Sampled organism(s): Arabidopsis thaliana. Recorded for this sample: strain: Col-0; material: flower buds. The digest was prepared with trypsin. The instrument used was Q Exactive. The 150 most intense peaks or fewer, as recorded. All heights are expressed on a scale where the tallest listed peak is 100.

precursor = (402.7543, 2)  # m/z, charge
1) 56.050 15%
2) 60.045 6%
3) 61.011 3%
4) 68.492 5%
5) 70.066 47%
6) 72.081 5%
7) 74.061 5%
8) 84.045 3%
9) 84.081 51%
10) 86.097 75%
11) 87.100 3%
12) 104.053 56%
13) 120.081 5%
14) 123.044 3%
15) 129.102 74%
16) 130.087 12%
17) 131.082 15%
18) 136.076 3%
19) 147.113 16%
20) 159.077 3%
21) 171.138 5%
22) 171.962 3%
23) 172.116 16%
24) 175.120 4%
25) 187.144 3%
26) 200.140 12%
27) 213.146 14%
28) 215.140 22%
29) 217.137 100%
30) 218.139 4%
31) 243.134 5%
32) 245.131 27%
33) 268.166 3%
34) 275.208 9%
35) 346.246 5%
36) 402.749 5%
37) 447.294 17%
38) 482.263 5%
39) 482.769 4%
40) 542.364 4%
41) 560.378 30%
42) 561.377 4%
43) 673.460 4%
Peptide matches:
#1 MLLTAKK - near certain
Formula: C36H69N9O9S
Calculated monoisotopic mass: 803.4939 Da
Error: +0.2 ppm
Bond coverage: 6 of 6
Neutral mass: 803.494 Da
Order not fixed by the main ion series: none
Fragment assignments: y1 +K at 147.113, y2 +K at 275.208, y3 +A at 346.246, y4 +T at 447.294, y5 +L at 560.378, y6 +L at 673.460, b2 +ML at 245.131, y1-H2O at 129.102, y1-NH3 at 130.087, y5-H2O at 542.364, a2 at 217.137, int LT-CO at 187.144, int AK at 200.140, int LT at 215.140, imm T at 74.061, imm K-NH3 at 84.081, imm L/I at 86.097, imm M at 104.053, imm L/I 13C at 87.100, a2 13C at 218.139, y5 13C at 561.377